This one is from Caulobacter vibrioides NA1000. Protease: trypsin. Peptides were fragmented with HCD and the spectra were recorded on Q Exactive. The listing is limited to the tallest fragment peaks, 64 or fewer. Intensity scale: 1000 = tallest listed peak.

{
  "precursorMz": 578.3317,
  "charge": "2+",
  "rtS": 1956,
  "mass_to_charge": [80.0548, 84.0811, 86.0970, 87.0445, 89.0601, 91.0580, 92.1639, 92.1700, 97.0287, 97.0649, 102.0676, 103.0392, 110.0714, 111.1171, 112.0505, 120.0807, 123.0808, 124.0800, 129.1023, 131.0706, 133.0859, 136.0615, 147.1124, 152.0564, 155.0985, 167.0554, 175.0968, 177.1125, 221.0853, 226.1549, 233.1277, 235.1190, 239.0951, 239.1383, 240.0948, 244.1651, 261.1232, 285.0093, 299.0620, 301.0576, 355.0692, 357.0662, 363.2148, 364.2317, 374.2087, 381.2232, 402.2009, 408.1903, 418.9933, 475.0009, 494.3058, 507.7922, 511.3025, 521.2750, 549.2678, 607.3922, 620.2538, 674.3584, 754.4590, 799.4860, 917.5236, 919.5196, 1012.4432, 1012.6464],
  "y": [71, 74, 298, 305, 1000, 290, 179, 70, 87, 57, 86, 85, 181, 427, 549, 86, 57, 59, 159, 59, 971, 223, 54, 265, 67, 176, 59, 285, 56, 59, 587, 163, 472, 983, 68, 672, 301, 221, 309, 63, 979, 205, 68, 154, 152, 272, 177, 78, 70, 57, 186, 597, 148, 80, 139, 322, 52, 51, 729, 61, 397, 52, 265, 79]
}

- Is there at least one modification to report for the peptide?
  Yes, it carries formylation on the N-terminus.

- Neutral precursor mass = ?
  1154.649 Da, calculated as (m/z − 1.00728) × 2.

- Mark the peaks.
  - 84.0811: Imm-K-NH3
- 86.0970: Imm-L/I
- 110.0714: Imm-H
- 120.0807: Imm-F
- 129.1023: y1-H2O
- 147.1124: y1
- 226.1549: y2-H2O
- 239.1383: b2
- 244.1651: y2
- 363.2148: y3-H2O
- 364.2317: LIH internal
- 374.2087: a3
- 381.2232: y3
- 402.2009: b3
- 408.1903: PYF internal
- 494.3058: y4
- 507.7922: y8²⁺
- 511.3025: FLIH internal
- 521.2750: a4
- 549.2678: b4
- 607.3922: y5
- 754.4590: y6
- 917.5236: y7

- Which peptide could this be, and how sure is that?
  (fo)-IPYFLIHPK (probable)